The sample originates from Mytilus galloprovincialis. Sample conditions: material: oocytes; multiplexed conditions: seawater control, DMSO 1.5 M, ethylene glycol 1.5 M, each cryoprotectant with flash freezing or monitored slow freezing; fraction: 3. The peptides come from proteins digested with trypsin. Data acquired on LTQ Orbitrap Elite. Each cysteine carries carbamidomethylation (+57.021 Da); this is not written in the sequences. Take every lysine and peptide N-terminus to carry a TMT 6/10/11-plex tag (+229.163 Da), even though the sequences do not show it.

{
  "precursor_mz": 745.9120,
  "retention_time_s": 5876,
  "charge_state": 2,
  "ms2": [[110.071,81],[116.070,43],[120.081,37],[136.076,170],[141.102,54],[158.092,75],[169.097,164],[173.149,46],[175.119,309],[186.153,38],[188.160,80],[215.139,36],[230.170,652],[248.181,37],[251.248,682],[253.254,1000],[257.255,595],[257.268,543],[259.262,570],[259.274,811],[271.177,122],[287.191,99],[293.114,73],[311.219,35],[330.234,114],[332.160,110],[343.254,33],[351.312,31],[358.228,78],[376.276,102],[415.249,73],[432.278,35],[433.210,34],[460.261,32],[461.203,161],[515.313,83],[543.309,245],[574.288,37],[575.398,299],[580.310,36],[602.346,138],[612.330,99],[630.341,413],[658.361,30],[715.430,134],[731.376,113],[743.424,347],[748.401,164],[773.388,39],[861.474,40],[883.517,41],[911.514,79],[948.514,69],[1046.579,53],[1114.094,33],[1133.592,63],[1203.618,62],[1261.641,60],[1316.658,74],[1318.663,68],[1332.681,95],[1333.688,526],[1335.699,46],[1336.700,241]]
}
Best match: GAGQSLPAYELR
Chance of being right: 0.99
Chemical formula: C63[13C]4H108N17[15N]O20
Monoisotopic mass: 1489.8092 Da
Bond coverage: 9 of 11
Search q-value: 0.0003
Observed mass: 1489.809 Da
Peak annotations: 175.12 = y1, 580.31 = y4, 748.40 = y6, 861.47 = y7, 948.51 = y8, 1133.59 = y10, 287.19 = b1, 358.23 = b2, 415.25 = b3, 543.31 = b4, 630.34 = b5, 743.42 = b6, 911.51 = b8, 1203.62 = b10, 158.09 = y1-NH3, 271.18 = y2-NH3, 731.38 = y6-NH3, 612.33 = b5-H2O, 330.23 = a2, 515.31 = a4, 602.35 = a5, 715.43 = a6, 883.52 = a8, 332.16 = internal PAY, 461.20 = internal PAYE, 574.29 = internal PAYEL, 136.08 = immonium Y, 230.17 = tag ion